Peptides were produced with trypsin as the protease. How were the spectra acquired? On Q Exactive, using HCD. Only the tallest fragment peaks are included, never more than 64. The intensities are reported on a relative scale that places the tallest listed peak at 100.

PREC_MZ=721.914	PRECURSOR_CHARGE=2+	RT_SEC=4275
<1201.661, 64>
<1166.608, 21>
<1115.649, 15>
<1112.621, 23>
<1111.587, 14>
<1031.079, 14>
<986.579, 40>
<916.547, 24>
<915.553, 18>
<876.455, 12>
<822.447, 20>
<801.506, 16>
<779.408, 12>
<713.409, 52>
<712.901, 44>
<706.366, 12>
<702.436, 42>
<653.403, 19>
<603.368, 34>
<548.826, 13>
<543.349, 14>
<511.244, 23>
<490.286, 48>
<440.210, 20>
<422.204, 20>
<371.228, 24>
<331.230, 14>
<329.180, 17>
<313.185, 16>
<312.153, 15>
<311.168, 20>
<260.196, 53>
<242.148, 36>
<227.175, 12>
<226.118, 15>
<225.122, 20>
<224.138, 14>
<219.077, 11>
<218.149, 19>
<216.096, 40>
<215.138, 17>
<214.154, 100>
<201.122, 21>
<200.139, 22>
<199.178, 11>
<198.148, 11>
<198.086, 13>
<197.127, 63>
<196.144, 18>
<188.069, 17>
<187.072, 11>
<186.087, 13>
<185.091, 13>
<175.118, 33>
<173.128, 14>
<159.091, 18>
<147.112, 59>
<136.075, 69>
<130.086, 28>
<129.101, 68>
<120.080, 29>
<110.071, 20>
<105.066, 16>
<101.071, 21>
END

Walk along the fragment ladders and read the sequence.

Precursor m/z 721.914, charge 2+, neutral mass 1441.813 Da.

Reading the y ions from the C-terminus, with water plus a proton (19.018) as the start:
y1 147.112: +128.094 = K
y2 260.196: +113.084 = L/I
y4 490.286: +230.090 = maybe E + T, or M + V; order not shown
y5 603.368: +113.082 = L/I
y6 702.436: +99.068 = V
y7 801.506: +99.070 = V
y8 915.553: +114.047 = N
y9 986.579: +71.026 = A
y11 1201.661: +215.082 = maybe N + T, or Q + S; order not shown
Interval from the last y ion to the full peptide (MH+): 241.16 = maybe K + L/I, or L/I + Q; order not shown

b series (read from the N-terminus; start 1.007, a proton):
b2 242.148: +241.141 = maybe L/I + Q; order not shown
b3 329.180: +87.032 = S

Joining the ladders at b 329.180 and y 986.579: 128.07 = Q

Result: [241.141 Da]SQANVVL[230.090 Da]LK, incomplete where a mass is shown. L is written for L/I.

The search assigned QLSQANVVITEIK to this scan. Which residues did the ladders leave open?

The gap of 241.141 is QL, calculated 241.143.
The gap of 230.090 is TE, calculated 230.090.
Total: 1441.814 Da calculated, 1441.813 Da from the precursor.

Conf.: 99%
Labelled peaks: 101.071: a(1), 129.101: y(1)-H2O, 130.086: y(1)-NH3, 147.112: y(1), 173.128: LS-CO internal, 186.087: AN internal, 197.127: IT-H2O internal, 198.086: SQ-H2O internal, 201.122: LS internal, 214.154: a(2), 215.138: IT internal, 216.096: SQ internal, 224.138: b(2)-H2O, 225.122: b(2)-NH3, 242.148: b(2), 260.196: y(2), 311.168: b(3)-H2O, 312.153: b(3)-NH3, 313.185: NVV internal, 329.180: b(3), 371.228: y(3)-H2O, 440.210: b(4)-NH3, 490.286: y(4), 511.244: b(5)-NH3, 603.368: y(5), 702.436: y(6), 712.901: precursor-H2O++, 713.409: precursor-H2O++ 13C, 801.506: y(7), 822.447: b(8)-H2O, 915.553: y(8), 986.579: y(9), 1166.608: b(11)-NH3, 1201.661: y(11)